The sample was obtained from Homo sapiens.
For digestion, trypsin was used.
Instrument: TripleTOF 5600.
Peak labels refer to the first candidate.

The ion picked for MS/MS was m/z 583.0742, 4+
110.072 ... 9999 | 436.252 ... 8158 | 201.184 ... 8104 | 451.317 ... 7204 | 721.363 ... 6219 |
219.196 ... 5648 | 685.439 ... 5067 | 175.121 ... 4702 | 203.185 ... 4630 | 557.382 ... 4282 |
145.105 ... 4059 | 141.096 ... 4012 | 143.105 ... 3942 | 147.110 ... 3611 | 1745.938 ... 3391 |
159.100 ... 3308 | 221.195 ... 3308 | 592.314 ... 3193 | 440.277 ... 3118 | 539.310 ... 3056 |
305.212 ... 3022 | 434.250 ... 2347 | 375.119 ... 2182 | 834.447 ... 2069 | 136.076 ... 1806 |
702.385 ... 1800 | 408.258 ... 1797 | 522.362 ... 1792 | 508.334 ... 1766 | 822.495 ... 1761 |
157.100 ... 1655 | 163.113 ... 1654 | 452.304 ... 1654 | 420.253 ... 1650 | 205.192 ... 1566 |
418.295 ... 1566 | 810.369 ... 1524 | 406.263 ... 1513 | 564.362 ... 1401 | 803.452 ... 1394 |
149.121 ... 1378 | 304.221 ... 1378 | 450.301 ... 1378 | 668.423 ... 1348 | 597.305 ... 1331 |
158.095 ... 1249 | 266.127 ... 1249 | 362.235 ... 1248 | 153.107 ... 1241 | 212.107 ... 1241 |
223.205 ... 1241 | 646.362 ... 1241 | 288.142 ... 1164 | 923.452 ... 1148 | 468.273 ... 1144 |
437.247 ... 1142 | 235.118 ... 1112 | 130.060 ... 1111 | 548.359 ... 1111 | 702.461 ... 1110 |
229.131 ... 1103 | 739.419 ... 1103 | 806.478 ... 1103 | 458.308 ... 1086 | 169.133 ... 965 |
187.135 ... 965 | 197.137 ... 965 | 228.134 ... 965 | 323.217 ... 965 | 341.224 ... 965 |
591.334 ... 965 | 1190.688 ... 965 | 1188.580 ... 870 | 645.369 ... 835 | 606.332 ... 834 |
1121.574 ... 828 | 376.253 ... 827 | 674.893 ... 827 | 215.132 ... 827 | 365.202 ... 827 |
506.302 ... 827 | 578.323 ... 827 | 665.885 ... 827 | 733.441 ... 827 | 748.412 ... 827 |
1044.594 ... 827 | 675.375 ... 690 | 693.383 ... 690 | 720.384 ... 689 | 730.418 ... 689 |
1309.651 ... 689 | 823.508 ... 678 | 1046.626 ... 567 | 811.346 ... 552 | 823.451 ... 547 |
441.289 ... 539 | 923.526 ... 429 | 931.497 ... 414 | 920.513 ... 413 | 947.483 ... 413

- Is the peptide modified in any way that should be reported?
  Yes, modified as follows: an iTRAQ 8-plex tag on the N-terminus and an iTRAQ 8-plex tag on K16.

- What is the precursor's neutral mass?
  Neutral mass: 2328.268 Da; formula: (m/z − 1.00728) × 4.

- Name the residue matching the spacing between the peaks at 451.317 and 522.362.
  That is a gap of 71.045, so it matches alanine (A) (residue mass 71.037).

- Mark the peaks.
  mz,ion
451.317,y1
522.362,y2
733.441,y4
539.310,y7++
1190.688,y8
646.362,y9++
674.893,y10++
748.412,y11++
406.263,b1
592.314,b3
721.363,b4
834.447,b5
665.885,y10-H2O++
739.419,y11-H2O++
1121.574,b8-H2O
305.212,intact tag

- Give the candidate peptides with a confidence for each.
  [iTRAQ8plex]-TGEEIFGTIGMRPNAK[iTRAQ8plex], confident, 99%

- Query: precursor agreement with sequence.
  Theoretical m/z = 583.0753, thus error = -1.9 ppm.

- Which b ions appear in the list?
  b1, b3, b4 and b5.

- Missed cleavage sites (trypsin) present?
  No, none.

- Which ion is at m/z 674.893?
  The signal at m/z 674.893 is annotated y10++: the last 10 residues (GTIGMRPNAK), charge 2+.